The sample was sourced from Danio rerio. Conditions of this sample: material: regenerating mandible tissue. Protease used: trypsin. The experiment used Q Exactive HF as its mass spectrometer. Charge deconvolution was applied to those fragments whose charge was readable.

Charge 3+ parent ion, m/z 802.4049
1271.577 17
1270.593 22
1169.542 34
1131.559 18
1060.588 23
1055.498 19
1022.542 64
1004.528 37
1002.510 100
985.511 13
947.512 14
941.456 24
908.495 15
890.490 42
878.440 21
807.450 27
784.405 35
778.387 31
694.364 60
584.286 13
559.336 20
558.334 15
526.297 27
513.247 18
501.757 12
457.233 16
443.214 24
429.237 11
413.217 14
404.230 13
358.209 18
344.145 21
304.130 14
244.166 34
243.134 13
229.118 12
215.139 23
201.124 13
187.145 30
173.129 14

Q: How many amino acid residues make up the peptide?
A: Residue count: 20.

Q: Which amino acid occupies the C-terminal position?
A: Lysine, written K.

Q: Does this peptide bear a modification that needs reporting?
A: Yep: carbamidomethylation on C15.

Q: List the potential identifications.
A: RHATVEITNLTNNYC[+57.0215]FLNPK
Confidence in the match: near certain

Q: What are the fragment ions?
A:
173.13  internal TV-CO
187.15  internal IT-CO
201.12  internal TV
215.14  internal IT
229.12  internal VE
243.13  internal EI
244.17  y2
358.21  y3
404.23  b7^2
694.36  b6
778.39  y6
807.45  b7
890.49  b8-H2O
908.50  b8
941.46  y7
1004.53  b9-H2O
1022.54  b9
1055.50  y8
1169.54  y9
1270.59  y10

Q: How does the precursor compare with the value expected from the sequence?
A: Error in ppm: -1.2 (calculated m/z 802.4059).

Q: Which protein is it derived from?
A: Actinoporin-like protein isoform X1 (apnl, A0AC58I7M7), residues 16 to 35.